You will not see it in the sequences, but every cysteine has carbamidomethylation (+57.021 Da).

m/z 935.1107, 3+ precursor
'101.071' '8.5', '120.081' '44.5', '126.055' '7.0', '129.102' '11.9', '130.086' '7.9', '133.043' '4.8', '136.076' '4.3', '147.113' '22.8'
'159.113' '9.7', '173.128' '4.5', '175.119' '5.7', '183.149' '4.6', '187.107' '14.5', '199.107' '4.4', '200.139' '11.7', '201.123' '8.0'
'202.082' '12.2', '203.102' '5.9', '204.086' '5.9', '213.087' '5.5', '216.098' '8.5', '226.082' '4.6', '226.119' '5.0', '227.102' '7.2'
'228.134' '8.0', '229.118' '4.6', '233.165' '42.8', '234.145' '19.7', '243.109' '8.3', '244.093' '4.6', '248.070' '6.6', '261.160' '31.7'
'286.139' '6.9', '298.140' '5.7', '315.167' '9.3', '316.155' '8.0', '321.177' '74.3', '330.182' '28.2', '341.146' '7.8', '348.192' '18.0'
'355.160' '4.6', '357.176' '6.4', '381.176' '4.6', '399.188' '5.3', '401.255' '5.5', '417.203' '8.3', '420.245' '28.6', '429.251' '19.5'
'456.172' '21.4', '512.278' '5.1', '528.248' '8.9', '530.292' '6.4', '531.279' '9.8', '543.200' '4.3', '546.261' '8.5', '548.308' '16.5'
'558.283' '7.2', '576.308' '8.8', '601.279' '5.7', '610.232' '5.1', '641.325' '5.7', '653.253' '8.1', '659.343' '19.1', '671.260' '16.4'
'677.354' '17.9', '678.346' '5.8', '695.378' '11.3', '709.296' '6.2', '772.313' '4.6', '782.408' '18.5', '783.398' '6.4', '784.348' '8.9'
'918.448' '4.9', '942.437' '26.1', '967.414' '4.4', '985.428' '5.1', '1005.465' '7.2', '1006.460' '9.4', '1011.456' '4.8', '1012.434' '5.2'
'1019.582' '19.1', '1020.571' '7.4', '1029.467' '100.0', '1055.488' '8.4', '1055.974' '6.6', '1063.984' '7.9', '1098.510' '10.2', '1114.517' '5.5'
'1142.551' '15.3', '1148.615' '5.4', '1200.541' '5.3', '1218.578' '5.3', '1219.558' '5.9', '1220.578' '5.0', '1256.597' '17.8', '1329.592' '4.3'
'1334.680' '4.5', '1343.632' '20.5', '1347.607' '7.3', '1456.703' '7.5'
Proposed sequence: FLSVETPENDSQLSNISCSFQVSSK
P(correct): 99%
Mods: only the fixed ones | Molecular formula: C119H187N31O45S | Calculated monoisotopic mass: 2802.3018 Da | Precursor mass error: +3.0 ppm | Protein's organism: Homo sapiens | Stretches of unproven order: F1-L2, V4-E5, P7-S11
Peak labels: imm. Q 101.071, imm. F 120.081, y1-H2O 129.102, y1-NH3 130.086, imm. C(cam) 133.043, y1 147.113, int(SV-CO) 159.113, int(LS-CO) 173.128, int(SV) 187.107, int(TP) 199.107, int(NI-CO) 200.139, int(LS) 201.123, int(SN) 202.082, int(SQ) 216.098, int(EN-H2O) 226.082, int(PE) 227.102, int(NI) 228.134, int(VE) 229.118, a2 233.165, y2 234.145, int(EN) 244.093, int(SC) 248.070, b2 261.160, int(LSN) 315.167, y3 321.177, b3-H2O 330.182, int(PEN) 341.146, b3 348.192, y4 420.245, b4-H2O 429.251, int(PEND) 456.172, y5-H2O 530.292, y5-NH3 531.279, y5 548.308, b5 576.308, b6-H2O 659.343, int(PENDSQ) 671.260, b6 677.354, y6-NH3 678.346, y6 695.378, y7 782.408, y8 942.437, y18-H2O 2+ 1006.460, y9-H2O 1011.456, y9-NH3 1012.434, y9 1029.467, y19-NH3 2+ 1055.488, y19 2+ 1063.984, y20 2+ 1114.517, y10 1142.551, b11 1219.558, y11 1256.597, b12-H2O 1329.592, y12 1343.632, b12 1347.607, y13 1456.703

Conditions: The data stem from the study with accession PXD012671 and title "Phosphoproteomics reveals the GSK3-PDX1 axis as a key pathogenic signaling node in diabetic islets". Organisms in this study: Homo sapiens and Mus musculus. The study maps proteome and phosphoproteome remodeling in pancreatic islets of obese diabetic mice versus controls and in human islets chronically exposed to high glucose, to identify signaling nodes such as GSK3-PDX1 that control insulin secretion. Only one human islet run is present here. Sample conditions: material: pancreatic islets. For digestion, trypsin was used. The fragmentation method was HCD, and the measurements were made on Q Exactive.